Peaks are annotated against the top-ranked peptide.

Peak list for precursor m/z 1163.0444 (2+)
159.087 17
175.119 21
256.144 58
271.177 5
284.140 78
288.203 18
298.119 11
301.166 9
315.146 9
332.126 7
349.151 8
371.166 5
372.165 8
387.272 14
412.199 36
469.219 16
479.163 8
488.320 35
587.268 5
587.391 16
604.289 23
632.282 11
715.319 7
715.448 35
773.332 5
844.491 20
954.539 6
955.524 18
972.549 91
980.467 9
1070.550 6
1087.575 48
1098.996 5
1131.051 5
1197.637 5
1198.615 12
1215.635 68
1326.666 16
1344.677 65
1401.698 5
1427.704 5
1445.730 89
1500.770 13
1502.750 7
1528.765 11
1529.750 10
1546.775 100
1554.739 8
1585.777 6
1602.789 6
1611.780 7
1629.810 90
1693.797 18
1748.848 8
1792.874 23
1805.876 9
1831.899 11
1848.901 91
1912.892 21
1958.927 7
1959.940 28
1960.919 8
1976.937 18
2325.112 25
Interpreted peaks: 175.119 is y(1) +R, 288.203 is y(2) +L, 387.272 is y(3) +V, 488.320 is y(4) +T, 587.391 is y(5) +V, 715.448 is y(6) +Q, 844.491 is y(7) +E, 972.549 is y(8) +Q, 1087.575 is y(9) +D, 1215.635 is y(10) +Q, 1344.677 is y(11) +E, 1445.730 is y(12) +T, 1546.775 is y(13) +T, 1693.797 is y(14) +M(ox), 284.140 is b(2) +PW, 412.199 is b(3) +Q, 469.219 is b(4) +G, 632.282 is b(5) +Y, 271.177 is y(2)-NH3, 954.539 is y(8)-H2O, 955.524 is y(8)-NH3, 1070.550 is y(9)-NH3, 1198.615 is y(10)-NH3, 1326.666 is y(11)-H2O, 1427.704 is y(12)-H2O, 1528.765 is y(13)-H2O, 1529.750 is y(13)-NH3, 1629.810 is y(14)-CH4SO, 1792.874 is y(15)-CH4SO, 715.319 is b(6)-CH4SO, 256.144 is a(2), 604.289 is a(5), 1131.051 is parent-CH4SO++, 315.146 is WQ internal, 349.151 is QGY internal, 372.165 is WQG internal
Best hit: PWQGYM(ox)TTEQDQEQVTVLR, 0.99
Modified residues: oxidation on M6
Precursor mass error: -0.0 ppm
Bond coverage: 17 of 18
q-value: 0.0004
Measured neutral mass: 2324.074 Da

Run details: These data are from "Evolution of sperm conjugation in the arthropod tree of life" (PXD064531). Experimental condition: organism: Cuerna striata; material: spermatostyles (pooled from several males); extract: SDS-PAGE gel slice, in-gel tryptic digest; fraction: gel slice 3. Proteolytic enzyme: trypsin. The mass spectrometer was Orbitrap Fusion Lumos.